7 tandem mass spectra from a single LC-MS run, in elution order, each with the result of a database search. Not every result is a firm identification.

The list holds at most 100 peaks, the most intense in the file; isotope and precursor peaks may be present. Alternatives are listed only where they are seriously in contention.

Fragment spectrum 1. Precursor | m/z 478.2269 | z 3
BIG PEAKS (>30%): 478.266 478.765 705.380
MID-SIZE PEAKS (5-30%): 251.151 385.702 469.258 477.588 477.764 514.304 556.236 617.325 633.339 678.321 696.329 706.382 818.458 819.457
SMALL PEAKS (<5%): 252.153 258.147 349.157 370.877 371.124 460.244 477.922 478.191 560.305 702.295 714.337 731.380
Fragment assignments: y5 560.305, y6 +G 617.325, y7 +N 731.380, b6 702.295, y2-NH3 258.147, y7-NH3 714.337, b5-H2O 556.236
What it could be: {"MGHFTQNGGEVQK": "strong"}

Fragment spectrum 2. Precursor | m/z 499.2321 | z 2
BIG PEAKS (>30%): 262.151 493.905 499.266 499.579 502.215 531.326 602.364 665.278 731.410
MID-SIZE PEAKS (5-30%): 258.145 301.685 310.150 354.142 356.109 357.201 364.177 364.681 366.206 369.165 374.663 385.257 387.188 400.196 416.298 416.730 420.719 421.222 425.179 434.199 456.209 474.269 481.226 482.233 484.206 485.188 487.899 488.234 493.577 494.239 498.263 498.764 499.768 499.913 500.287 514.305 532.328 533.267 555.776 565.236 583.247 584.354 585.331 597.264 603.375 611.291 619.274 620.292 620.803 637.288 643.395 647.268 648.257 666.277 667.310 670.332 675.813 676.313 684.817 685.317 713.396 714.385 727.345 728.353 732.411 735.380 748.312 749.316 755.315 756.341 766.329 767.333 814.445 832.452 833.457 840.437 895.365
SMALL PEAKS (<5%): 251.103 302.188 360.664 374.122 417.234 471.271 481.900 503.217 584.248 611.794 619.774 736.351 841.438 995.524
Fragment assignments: nothing assigned
What it could be: unidentified
Several fragments fit a peptide of similar m/z: KEEDYTEADRLK, charge 3, m/z 499.58; its peaks: b2 258.145, b3 387.188, y3 416.298, b4 502.215, y4 531.326, y5 602.364, b5 665.278, y6 731.410, b6 766.329, y7 832.452, b7 895.365

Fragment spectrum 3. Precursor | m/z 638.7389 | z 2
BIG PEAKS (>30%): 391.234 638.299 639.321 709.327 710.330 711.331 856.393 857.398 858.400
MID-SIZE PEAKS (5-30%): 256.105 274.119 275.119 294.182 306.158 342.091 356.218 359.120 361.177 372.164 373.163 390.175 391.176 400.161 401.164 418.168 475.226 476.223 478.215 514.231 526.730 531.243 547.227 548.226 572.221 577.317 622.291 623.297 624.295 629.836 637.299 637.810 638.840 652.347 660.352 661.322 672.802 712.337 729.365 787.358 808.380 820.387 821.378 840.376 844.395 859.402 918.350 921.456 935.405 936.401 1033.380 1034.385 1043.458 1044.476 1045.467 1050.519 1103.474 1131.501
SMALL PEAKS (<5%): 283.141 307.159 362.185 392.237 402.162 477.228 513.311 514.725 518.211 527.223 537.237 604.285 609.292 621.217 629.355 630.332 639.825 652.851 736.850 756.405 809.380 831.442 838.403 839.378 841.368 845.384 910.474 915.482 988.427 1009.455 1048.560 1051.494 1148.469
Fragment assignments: nothing assigned
What it could be: none found

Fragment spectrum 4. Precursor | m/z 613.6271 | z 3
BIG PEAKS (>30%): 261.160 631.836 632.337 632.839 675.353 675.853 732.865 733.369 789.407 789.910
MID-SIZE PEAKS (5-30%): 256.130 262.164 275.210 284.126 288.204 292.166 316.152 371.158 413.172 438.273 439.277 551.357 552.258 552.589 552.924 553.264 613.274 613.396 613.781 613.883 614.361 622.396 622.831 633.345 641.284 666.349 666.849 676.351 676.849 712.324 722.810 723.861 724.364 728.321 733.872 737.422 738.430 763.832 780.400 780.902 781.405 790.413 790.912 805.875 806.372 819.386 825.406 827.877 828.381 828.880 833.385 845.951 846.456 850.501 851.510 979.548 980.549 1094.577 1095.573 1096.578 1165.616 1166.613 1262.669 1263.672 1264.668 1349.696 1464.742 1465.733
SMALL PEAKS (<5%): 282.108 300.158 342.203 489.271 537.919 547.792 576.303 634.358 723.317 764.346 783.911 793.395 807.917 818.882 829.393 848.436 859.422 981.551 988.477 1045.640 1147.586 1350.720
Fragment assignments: nothing assigned
What it could be: not identified

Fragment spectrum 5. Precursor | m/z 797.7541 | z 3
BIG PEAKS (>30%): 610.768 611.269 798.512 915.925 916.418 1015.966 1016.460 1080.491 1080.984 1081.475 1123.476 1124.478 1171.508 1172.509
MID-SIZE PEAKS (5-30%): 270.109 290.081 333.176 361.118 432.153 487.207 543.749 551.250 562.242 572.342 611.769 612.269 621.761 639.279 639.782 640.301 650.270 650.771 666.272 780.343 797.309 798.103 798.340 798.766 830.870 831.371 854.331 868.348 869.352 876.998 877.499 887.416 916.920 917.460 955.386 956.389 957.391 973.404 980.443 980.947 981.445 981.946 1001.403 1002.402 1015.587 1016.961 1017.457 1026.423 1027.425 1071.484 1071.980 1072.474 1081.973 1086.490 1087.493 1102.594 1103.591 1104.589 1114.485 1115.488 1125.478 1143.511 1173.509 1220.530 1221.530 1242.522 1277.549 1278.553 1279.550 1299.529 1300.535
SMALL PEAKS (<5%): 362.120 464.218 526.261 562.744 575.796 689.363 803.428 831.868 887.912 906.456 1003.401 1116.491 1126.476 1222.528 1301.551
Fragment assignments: nothing assigned
What it could be: no peptide assigned

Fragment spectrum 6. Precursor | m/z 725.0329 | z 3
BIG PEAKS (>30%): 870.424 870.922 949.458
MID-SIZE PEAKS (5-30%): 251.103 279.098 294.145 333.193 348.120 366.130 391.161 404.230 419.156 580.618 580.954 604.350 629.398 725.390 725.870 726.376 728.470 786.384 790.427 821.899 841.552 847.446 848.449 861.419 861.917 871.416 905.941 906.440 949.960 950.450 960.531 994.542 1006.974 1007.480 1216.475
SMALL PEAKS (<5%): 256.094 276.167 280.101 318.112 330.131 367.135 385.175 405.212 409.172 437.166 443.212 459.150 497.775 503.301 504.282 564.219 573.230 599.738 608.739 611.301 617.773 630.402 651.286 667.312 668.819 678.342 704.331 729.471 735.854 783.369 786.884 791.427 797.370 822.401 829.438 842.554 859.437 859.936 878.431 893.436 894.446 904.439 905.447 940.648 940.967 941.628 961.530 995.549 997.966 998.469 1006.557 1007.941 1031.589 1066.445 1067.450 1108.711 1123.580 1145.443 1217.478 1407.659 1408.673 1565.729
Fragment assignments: nothing assigned
What it could be: no peptide assigned

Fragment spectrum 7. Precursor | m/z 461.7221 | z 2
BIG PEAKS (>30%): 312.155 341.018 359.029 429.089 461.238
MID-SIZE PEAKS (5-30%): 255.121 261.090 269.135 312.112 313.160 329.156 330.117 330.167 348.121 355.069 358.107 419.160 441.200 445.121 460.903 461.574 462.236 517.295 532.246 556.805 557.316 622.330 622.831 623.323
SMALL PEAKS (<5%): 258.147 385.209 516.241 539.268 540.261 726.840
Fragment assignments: nothing assigned
What it could be: no reliable match

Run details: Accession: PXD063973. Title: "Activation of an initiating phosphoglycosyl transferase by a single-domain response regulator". The sample was obtained from Myxococcus xanthus DK 1622. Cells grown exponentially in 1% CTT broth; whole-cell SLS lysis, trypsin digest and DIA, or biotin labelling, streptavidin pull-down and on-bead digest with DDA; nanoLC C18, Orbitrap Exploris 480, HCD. Sample conditions: strain: DK1622 background; material: cells. The proteins had been digested by trypsin. Instrument: Orbitrap Exploris 480, HCD.